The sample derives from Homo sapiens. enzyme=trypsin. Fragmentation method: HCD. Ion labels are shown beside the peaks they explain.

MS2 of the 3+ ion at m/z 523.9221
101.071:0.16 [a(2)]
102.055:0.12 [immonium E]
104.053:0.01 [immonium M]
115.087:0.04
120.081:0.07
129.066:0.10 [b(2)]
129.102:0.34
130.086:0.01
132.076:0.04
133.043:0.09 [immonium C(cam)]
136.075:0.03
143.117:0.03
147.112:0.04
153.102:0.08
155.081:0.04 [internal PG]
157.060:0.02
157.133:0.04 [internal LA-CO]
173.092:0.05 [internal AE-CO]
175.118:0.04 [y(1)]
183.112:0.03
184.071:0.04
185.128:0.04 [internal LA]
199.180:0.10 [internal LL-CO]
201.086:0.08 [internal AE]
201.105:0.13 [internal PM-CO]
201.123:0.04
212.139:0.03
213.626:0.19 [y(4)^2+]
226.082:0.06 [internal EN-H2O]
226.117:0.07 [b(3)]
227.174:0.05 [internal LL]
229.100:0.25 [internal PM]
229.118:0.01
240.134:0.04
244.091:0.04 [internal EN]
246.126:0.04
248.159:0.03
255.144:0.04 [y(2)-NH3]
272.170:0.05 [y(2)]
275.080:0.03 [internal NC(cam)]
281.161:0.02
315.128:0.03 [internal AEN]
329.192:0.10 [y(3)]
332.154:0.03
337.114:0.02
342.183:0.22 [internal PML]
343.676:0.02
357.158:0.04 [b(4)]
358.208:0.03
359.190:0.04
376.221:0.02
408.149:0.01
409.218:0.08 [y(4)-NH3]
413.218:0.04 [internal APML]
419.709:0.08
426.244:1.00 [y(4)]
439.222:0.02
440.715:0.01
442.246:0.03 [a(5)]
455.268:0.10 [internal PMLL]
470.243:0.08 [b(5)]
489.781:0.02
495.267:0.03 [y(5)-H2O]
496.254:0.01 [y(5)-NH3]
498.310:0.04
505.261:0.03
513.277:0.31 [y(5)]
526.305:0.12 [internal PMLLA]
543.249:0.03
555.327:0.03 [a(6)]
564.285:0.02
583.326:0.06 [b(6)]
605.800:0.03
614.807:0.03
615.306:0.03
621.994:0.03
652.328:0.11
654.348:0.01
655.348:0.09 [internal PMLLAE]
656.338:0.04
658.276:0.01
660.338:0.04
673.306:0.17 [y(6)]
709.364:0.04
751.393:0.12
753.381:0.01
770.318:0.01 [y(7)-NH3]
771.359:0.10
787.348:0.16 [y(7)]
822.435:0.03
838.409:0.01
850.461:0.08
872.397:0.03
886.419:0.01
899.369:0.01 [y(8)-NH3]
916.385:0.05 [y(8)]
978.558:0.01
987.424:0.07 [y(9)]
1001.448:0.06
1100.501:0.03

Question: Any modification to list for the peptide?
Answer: Yes. Modification(s): carbamidomethylation on C10.

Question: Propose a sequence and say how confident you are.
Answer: {"GAPMLLAENC(cam)SPGPR": "near certain"}
Likely also present: LDEREAGITEKVVFEQTK (4+), giving y(1) = 147.112, b(2) = 229.118, y(2) = 248.159, y(4) = 505.261, y(5) = 652.328, y(6) = 751.393, b(7) = 771.359, y(7) = 850.461, y(8) = 978.558